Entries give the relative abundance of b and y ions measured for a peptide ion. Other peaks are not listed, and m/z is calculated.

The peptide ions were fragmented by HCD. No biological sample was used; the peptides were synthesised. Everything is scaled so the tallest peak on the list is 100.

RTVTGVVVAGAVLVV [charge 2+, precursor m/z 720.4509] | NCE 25
[
217.155; 9 = y(2)+
330.239; 4 = y(3)+
442.272; 5 = b(9)++
470.782; 18 = b(10)++
506.301; 72 = b(11)++
555.835; 100 = b(12)++
612.377; 46 = b(13)++
661.911; 16 = b(14)++
812.499; 6 = b(8)+
883.536; 9 = b(9)+
1011.595; 23 = b(11)+
1110.663; 20 = b(12)+
1223.747; 15 = b(13)+
]

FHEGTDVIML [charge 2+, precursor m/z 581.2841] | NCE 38
[
132.102; 28 = y(1)+
263.142; 45 = y(2)+
285.135; 68 = b(2)+
344.140; 5 = b(6)++
414.177; 34 = b(3)+
471.199; 5 = b(4)+
572.246; 9 = b(5)+
687.273; 94 = b(6)+
786.342; 100 = b(7)+
899.426; 23 = b(8)+
]

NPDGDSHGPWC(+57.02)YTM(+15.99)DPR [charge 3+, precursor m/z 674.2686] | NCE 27
[
175.119; 4 = y(1)+
212.103; 5 = b(2)+
272.172; 100 = y(2)+
318.145; 1 = y(5)++
327.130; 1 = b(3)+
399.676; 1 = y(6)++
479.691; 1 = y(7)++
532.215; 1 = b(10)++
534.234; 5 = y(4)+
612.230; 1 = b(11)++
621.258; 1 = y(9)++
635.282; 11 = y(5)+
649.768; 3 = y(10)++
761.814; 3 = y(12)++
780.291; 1 = b(8)+
798.345; 16 = y(6)+
819.327; 1 = y(13)++
847.838; 12 = y(14)++
875.317; 3 = b(15)++
905.351; 14 = y(15)++
953.878; 3 = y(16)++
958.376; 6 = y(7)+
1298.529; 2 = y(10)+
]

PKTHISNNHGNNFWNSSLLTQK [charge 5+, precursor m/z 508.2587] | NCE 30
[
147.113; 13 = y(1)+
226.155; 10 = b(2)+
232.634; 2 = b(4)++
245.155; 5 = y(4)++
275.171; 16 = y(2)+
289.176; 8 = b(5)++
301.697; 2 = y(5)++
327.203; 4 = b(3)+
332.692; 1 = b(6)++
343.846; 2 = b(9)+++
345.213; 2 = y(6)++
376.219; 56 = y(3)+
400.867; 5 = b(11)+++
438.881; 50 = b(12)+++
446.735; 2 = b(8)++
464.262; 8 = b(4)+
487.904; 12 = b(13)+++
489.303; 75 = y(4)+
515.265; 6 = b(9)++
543.776; 2 = b(10)++
549.931; 8 = b(14)+++
577.346; 5 = b(5)+
587.945; 2 = b(15)+++
600.797; 10 = b(11)++
602.387; 48 = y(5)+
616.956; 2 = b(16)+++
657.819; 100 = b(12)++
669.346; 2 = y(11)++
689.419; 30 = y(6)+
731.353; 95 = b(13)++
776.451; 18 = y(7)+
824.392; 19 = b(14)++
881.414; 6 = b(15)++
890.494; 8 = y(8)+
]

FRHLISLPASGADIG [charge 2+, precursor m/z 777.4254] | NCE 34
[
189.123; 17 = y(2)+
304.177; 9 = b(2)+
434.264; 15 = b(7)++
441.236; 5 = b(3)+
482.790; 15 = b(8)++
518.309; 6 = b(9)++
554.320; 13 = b(4)+
561.825; 7 = b(10)++
667.404; 34 = b(5)+
683.367; 23 = b(13)++
687.331; 15 = y(8)+
754.436; 25 = b(6)+
867.520; 100 = b(7)+
1035.610; 17 = b(9)+
1179.663; 8 = b(11)+
1365.727; 41 = b(13)+
]

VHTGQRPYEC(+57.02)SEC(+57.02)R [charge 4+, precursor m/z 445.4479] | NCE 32
[
175.119; 30 = y(1)+
237.135; 95 = b(2)+
335.150; 100 = y(2)+
338.182; 16 = b(3)+
340.185; 19 = b(6)++
388.712; 6 = b(7)++
395.204; 4 = b(4)+
464.192; 59 = y(3)+
470.243; 36 = b(8)++
523.262; 4 = b(5)+
534.765; 42 = b(9)++
551.224; 65 = y(4)+
614.780; 6 = b(10)++
711.255; 14 = y(5)+
]

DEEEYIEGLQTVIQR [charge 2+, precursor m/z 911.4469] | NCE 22
[
175.119; 17 = y(1)+
245.077; 14 = b(2)+
303.178; 37 = y(2)+
374.119; 21 = b(3)+
416.262; 78 = y(3)+
503.162; 49 = b(4)+
515.330; 21 = y(4)+
522.296; 1 = y(9)++
578.838; 2 = y(10)++
616.378; 37 = y(5)+
660.370; 5 = y(11)++
666.225; 62 = b(5)+
724.891; 4 = y(12)++
744.436; 56 = y(6)+
779.309; 49 = b(6)+
789.412; 6 = y(13)++
857.520; 15 = y(7)+
908.352; 31 = b(7)+
914.542; 100 = y(8)+
965.373; 15 = b(8)+
1043.584; 98 = y(9)+
1078.458; 23 = b(9)+
1156.668; 43 = y(10)+
1206.516; 6 = b(10)+
1307.564; 4 = b(11)+
1319.732; 14 = y(11)+
1406.632; 2 = b(12)+
1448.774; 1 = y(12)+
1519.716; 1 = b(13)+
]

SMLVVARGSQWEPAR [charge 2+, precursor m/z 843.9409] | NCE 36
[
175.119; 64 = y(1)+
219.080; 65 = b(2)+
246.156; 3 = y(2)+
332.164; 79 = b(3)+
343.209; 100 = y(3)+
431.232; 34 = b(4)+
472.251; 7 = y(4)+
530.301; 6 = b(5)+
579.294; 6 = y(10)++
628.828; 6 = y(11)++
658.331; 10 = y(5)+
678.363; 3 = y(12)++
734.905; 4 = y(13)++
757.439; 15 = b(7)+
786.389; 6 = y(6)+
873.421; 7 = y(7)+
930.443; 45 = y(8)+
1029.551; 17 = b(10)+
1215.630; 15 = b(11)+
1344.673; 58 = b(12)+
1512.763; 4 = b(14)+
]

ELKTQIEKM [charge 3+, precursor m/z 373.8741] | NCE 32
[
150.058; 33 = y(1)+
243.134; 7 = b(2)+
260.644; 4 = y(4)++
278.153; 100 = y(2)+
371.229; 6 = b(3)+
407.196; 64 = y(3)+
439.244; 5 = y(7)++
520.280; 22 = y(4)+
600.335; 5 = b(5)+
749.386; 6 = y(6)+
]

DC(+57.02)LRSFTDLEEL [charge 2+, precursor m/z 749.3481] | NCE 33
[
132.102; 30 = y(1)+
261.145; 11 = y(2)+
276.065; 15 = b(2)+
389.149; 2 = b(3)+
390.179; 5 = b(6)++
390.187; 5 = y(3)+
440.703; 4 = b(7)++
498.216; 26 = b(8)++
545.250; 11 = b(4)+
554.758; 7 = b(9)++
618.298; 1 = y(5)+
619.280; 3 = b(10)++
632.282; 4 = b(5)+
779.350; 12 = b(6)+
880.398; 16 = b(7)+
995.425; 100 = b(8)+
1108.509; 32 = b(9)+
1222.631; 1 = y(10)+
1237.552; 40 = b(10)+
1366.594; 5 = b(11)+
]